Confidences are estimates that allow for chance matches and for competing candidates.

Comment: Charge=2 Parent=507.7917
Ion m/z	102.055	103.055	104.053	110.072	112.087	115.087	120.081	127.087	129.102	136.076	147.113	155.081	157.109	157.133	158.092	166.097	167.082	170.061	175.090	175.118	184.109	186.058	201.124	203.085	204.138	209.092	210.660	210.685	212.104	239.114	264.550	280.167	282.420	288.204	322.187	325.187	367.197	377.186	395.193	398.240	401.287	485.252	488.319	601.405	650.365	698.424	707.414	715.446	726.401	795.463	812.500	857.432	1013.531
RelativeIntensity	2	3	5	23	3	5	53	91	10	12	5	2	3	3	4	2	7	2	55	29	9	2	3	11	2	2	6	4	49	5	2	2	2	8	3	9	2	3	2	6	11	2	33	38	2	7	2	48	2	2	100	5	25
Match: AMPNLSLIR
Match confidence: very strong
Modified residues: none
Share of listed intensity explained: 59%
Backbone bonds with an ion: 7 of 8
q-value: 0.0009
Protein match: Transketolase (tkt, P45694)
Protein positions: 484-492
Precursor neutral mass: 1013.569 Da
Identified fragments: {"104.053": "Imm-M", "112.087": "Imm-R-NH3", "157.109": "y(1)-H2O", "158.092": "y(1)-NH3", "175.090": "a(2)", "175.118": "y(1)", "184.109": "int. PN-CO", "201.124": "int. LS", "203.085": "b(2)", "212.104": "int. PN", "288.204": "y(2)", "325.187": "int. PNL", "398.240": "y(7)-NH3++", "401.287": "y(3)", "488.319": "y(4)", "601.405": "y(5)", "698.424": "y(6)-NH3", "715.446": "y(6)", "812.500": "y(7)"}

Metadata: Sample: Bacillus subtilis subsp. subtilis str. 168. Recorded for this sample: strain: 168. The proteins were cleaved with trypsin. Instrument: Q Exactive.